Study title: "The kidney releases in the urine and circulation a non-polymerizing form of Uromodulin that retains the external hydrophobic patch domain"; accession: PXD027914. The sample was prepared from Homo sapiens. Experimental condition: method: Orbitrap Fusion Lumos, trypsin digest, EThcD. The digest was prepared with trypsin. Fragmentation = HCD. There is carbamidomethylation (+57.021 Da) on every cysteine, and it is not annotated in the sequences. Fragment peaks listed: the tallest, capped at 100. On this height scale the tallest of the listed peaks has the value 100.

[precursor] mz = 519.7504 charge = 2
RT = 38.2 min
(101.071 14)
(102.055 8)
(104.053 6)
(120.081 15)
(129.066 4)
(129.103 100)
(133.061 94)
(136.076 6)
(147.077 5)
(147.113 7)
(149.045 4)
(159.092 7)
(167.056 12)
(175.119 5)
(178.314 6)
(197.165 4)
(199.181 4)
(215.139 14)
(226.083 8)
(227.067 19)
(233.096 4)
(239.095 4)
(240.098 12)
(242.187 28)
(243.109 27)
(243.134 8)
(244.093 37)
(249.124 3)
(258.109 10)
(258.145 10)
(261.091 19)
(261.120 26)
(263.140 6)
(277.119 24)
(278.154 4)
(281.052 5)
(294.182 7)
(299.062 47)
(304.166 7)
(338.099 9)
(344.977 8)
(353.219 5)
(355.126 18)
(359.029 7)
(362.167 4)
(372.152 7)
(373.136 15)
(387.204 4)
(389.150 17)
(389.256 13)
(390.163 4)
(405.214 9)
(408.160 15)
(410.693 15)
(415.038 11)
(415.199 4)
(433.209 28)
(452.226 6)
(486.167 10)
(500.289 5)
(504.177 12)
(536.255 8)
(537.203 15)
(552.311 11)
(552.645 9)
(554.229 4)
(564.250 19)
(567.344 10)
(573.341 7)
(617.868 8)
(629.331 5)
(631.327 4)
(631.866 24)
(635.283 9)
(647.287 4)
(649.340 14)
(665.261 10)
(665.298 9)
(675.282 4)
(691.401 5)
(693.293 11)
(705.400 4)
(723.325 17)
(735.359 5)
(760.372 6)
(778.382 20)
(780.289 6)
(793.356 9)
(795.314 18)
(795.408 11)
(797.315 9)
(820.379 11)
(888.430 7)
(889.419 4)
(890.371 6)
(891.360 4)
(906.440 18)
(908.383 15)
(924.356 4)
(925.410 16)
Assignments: {"133.061": "y1", "244.093": "y2-NH3", "242.187": "b2", "243.109": "y2-H2O", "261.120": "y2", "778.382": "b6", "906.440": "b7", "389.150": "int. MEQ", "925.410": "y7", "537.203": "int. FEME", "120.081": "imm(F)", "408.160": "int. FEM", "908.383": "y7-NH3", "373.136": "y3-NH3", "649.340": "b5", "101.071": "imm(Q)", "389.256": "b3", "504.177": "y4-NH3", "405.214": "int. KFE", "797.315": "y6", "102.055": "imm(E)", "536.255": "int. KFEM", "372.152": "y3-H2O", "888.430": "b7-H2O", "780.289": "y6-NH3", "104.053": "imm(M)", "760.372": "b6-H2O", "500.289": "b4-H2O", "387.204": "int. KFE-H2O", "390.163": "y3", "889.419": "b7-NH3", "631.327": "b5-H2O"}
Rank 1: IKFEMEQN - confident
Mods: none | Calculated mass: 1037.4852 Da | Protein match: Keratin, type I cytoskeletal 9 (KRT9, P35527) | Location: 241-248 | Measured neutral mass: 1037.486 Da